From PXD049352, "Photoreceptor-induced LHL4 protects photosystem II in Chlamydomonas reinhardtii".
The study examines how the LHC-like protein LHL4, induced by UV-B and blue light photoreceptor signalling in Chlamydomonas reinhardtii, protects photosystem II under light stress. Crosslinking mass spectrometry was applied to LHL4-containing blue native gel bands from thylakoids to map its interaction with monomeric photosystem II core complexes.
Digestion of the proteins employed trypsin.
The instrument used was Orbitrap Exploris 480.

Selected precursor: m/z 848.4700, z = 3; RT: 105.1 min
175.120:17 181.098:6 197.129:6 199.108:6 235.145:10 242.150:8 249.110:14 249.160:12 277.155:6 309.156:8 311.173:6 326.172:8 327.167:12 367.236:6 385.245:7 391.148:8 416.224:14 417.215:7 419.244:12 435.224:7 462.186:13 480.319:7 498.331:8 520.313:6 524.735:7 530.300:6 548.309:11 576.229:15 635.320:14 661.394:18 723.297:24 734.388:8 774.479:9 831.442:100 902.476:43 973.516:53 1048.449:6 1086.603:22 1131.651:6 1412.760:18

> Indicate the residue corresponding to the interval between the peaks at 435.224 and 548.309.
The match is leucine or isoleucine (L/I): gap 113.085, residue mass 113.084.

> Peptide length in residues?
23 amino acid residues.

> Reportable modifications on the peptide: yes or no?
No, there is none to report.

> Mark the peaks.
y1	175.120
y3	419.244
y5	635.320
y6	734.388
y7	831.442
y7^2	416.224
y8	902.476
y9	973.516
y10	1086.603
y13	1412.760
b2	277.155
b4	435.224
b5	548.309
b6	661.394
b7	774.479
b10	1131.651
y5-18^2	309.156
b4-18	417.215
b5-18	530.300
a2	249.160
a5	520.313
internal-TP-18	181.098
internal-PV	197.129
internal-TP	199.108
internal-LQ	242.150
internal-QTP	327.167
internal-SALL	385.245

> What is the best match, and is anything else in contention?
LYSALLLQQTPTQLAAPVTDMLR [firm]

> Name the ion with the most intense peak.
m/z 831.442 represents y7, namely the last 7 residues (PVTDMLR), charge 1+.

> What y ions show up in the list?
y1, y3, y5, y6, y7, y8, y9, y10 and y13.

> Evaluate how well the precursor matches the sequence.
Referenced to the computed m/z of 848.4682, the error is +2.1 ppm.